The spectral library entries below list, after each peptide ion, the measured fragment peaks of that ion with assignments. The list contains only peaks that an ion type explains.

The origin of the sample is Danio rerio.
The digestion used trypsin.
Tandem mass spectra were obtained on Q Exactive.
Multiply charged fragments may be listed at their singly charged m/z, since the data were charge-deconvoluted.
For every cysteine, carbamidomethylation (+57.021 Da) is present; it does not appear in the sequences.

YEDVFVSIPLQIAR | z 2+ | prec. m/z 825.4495
101.07	7	immonium Q
102.06	5	immonium E
120.08	59	immonium F
136.08	59	immonium Y
169.10	5	internal VS-H2O
173.13	5	internal SI-CO
175.12	17	y1
183.15	7	internal IP-CO
187.11	10	internal VS
201.12	8	internal SI
211.14	4	internal IP
214.16	5	internal LQ-CO
215.10	5	internal DV
219.15	5	internal VF-CO
242.15	6	internal LQ
246.16	4	y2
247.14	7	internal VF
265.12	25	a2
293.11	31	b2
339.20	10	internal PLQ
344.14	6	internal EDV
362.17	6	internal DVF
408.14	68	b3
479.21	16	a4
491.22	5	internal EDVF
507.21	10	b4
654.28	6	b5
680.40	6	y6-NH3
697.44	84	y6
810.52	18	y7
897.55	100	y8
996.62	58	y9
1143.69	82	y10
1357.79	6	y12
Posterior probability: 0.99

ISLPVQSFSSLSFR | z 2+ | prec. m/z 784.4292
101.07	7	immonium Q
120.08	28	immonium F
158.09	2	y1-NH3
169.13	33	internal PV-CO
173.13	8	a2
175.12	6	y1
183.11	7	b2-H2O
183.15	7	internal LP-CO
197.13	20	internal PV
201.12	14	b2
211.14	6	internal LP
216.10	2	internal QS
228.13	4	internal VQ
280.17	2	internal SLP-H2O
296.20	9	b3-H2O
298.18	2	internal SLP
322.19	3	y2
325.19	15	internal PVQ
409.22	7	y3
412.22	3	internal PVQS
522.30	3	y4
609.33	6	y5
678.36	1	y6-H2O
696.37	18	y6
843.43	14	y7
912.46	2	y8-H2O
930.47	43	y8
1040.51	6	y9-H2O
1041.50	10	y9-NH3
1058.52	49	y9
1157.59	17	y10
1236.63	8	y11-H2O
1254.65	100	y11
1367.73	10	y12
1454.76	2	y13
Posterior probability: 0.99

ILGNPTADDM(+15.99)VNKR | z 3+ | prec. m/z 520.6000
175.12	28	y1
199.18	54	a2
227.18	19	b2
573.27	8	y10-NH3²⁺
778.39	6	y6
829.41	7	y7-CH4SO
893.41	9	y7
900.45	11	y8-CH4SO
964.45	19	y8
1065.50	9	y9
1098.55	39	y10-CH4SO
1162.55	100	y10
1269.62	9	y12-CH4SO
1316.59	8	y12-NH3
1333.61	24	y12
1446.69	8	y13
Posterior probability: 0.99

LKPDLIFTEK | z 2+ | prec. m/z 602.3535
102.06	5	immonium E
120.08	35	immonium F
129.10	100	y1-H2O
130.09	12	y1-NH3
147.11	19	y1
242.19	7	b2
524.27	8	y4
750.44	5	y6
962.52	44	y8
1090.61	4	y9
Posterior probability: 0.99

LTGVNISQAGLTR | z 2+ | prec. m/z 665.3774
101.07	8	immonium Q
129.07	3	internal AG
129.10	17	internal GV-CO
157.10	5	internal GV
159.08	3	internal TG
175.12	10	y1
183.11	4	internal IS-H2O
187.14	20	a2
197.13	9	b2-H2O
200.14	9	internal NI-CO
201.12	2	internal IS
214.12	5	internal VN
215.14	21	b2
216.10	2	internal SQ
228.13	7	internal NI
242.15	3	internal AGL
254.15	32	b3-H2O
258.14	7	internal TGV
271.14	11	internal GVN
272.16	10	b3
276.17	6	y2
343.23	19	a4
371.23	6	b4
372.19	6	internal TGVN
384.22	2	internal GVNI
446.27	13	y4
468.24	10	b5-NH3
485.27	8	b5
517.31	14	y5
598.35	3	b6
645.37	14	y6
715.38	3	y7-NH3
732.40	100	y7
845.48	31	y8
942.50	3	y9-NH3
959.52	79	y9
1058.60	5	y10
1097.60	2	y11-H2O
1115.62	41	y11
1216.66	5	y12
Posterior probability: 0.99

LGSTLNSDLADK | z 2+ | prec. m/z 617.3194
129.10	47	y1-H2O
130.09	23	y1-NH3
143.12	14	a2
147.11	100	y1
171.11	32	b2
240.13	9	b3-H2O
258.14	14	b3
262.14	14	y2
333.18	19	y3
341.18	12	b4-H2O
446.26	16	y4
543.28	6	y5-H2O
561.29	8	y5
648.32	26	y6
762.36	55	y7
875.44	44	y8
976.51	14	y9
1063.52	18	y10
1120.54	33	y11
Posterior probability: 0.99